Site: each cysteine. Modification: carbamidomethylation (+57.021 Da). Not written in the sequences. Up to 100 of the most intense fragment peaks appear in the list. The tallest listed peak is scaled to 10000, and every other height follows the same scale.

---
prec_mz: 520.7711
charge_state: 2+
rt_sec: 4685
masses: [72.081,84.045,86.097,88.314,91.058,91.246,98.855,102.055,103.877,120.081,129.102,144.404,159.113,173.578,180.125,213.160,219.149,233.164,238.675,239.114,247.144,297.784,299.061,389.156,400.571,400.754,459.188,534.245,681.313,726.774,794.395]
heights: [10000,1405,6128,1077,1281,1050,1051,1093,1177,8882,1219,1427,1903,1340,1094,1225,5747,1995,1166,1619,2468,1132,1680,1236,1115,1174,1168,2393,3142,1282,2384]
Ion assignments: V immonium (72.081); Q-NH3 immonium (84.045); L/I immonium (86.097); F immonium (120.081); a2+ (219.149); b2+ (247.144); y3-NH3+ (389.156); y4+ (534.245); y5+ (681.313); y6+ (794.395)
Candidate peptides:
  VFIFQACR (90%)
Elemental formula: C48H73N13O11S
Precursor mass error: +0.3 ppm
Protein: Caspase-6 (CASP6, A0A671WS44)
Location: 163-170
Observed mass: 1039.528 Da

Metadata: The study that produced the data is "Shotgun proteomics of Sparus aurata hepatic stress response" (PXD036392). Origin (species): Sparus aurata. Conditions of this sample: material: liver; trial: net handling; time: 45 days. Digested with trypsin. These spectra were measured on Q Exactive.